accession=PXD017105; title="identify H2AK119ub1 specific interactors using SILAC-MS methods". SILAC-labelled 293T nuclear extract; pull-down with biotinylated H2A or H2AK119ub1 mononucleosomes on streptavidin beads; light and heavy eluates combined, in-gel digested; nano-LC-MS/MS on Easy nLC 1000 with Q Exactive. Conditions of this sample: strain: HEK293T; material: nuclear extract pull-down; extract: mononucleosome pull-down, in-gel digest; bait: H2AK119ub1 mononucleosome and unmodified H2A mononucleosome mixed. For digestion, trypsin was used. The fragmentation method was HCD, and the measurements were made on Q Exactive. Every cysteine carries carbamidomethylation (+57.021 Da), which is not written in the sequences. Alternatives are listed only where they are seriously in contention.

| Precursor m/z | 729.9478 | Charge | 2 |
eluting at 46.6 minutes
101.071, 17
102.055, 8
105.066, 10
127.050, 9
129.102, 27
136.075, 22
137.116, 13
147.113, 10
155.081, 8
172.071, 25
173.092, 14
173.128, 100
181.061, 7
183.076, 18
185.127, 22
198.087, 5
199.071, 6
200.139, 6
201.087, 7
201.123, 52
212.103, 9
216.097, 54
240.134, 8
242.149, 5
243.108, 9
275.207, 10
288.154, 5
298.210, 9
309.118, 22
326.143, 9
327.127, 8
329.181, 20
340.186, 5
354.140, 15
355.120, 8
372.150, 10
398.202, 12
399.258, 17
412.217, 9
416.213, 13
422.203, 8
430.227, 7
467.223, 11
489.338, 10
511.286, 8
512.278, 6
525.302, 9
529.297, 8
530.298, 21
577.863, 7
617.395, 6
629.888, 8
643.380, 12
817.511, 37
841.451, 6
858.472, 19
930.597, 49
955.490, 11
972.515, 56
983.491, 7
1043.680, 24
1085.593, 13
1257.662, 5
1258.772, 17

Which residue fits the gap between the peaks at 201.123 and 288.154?
The step is 87.031; serine (S) has residue mass 87.032 and matches it.

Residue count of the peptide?
13 amino acid residues.

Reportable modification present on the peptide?
No modifications to list.

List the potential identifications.
TVSQIISLQTLKK
Posterior probability: 99%
Close rivals: -

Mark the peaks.
imm. Q 101.071 | y(1)-H2O 129.102 | y(1) 147.113 | a(2) 173.128 | b(2) 201.123 | y(2) 275.207 | b(3) 288.154 | internal-SQI 329.181 | b(4)-H2O 398.202 | b(4) 416.213 | internal-SLQT 430.227 | y(4) 489.338 | b(5)-H2O 511.286 | b(5) 529.297 | y(10)-NH3++ 577.863 | y(5) 617.395 | y(11)++ 629.888 | y(7) 817.511 | y(8) 930.597 | y(9) 1043.680 | y(11) 1258.772

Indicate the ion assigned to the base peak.
The peak at m/z 173.128 is assigned to a(2), which represents the first 2 residues (TV), charge 1+, minus CO.

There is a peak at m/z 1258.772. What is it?
The m/z 1258.772 peak is y(11), meaning the last 11 residues (SQIISLQTLKK), charge 1+.

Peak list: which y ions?
y1, y2, y4, y5, y7, y8, y9 and y11.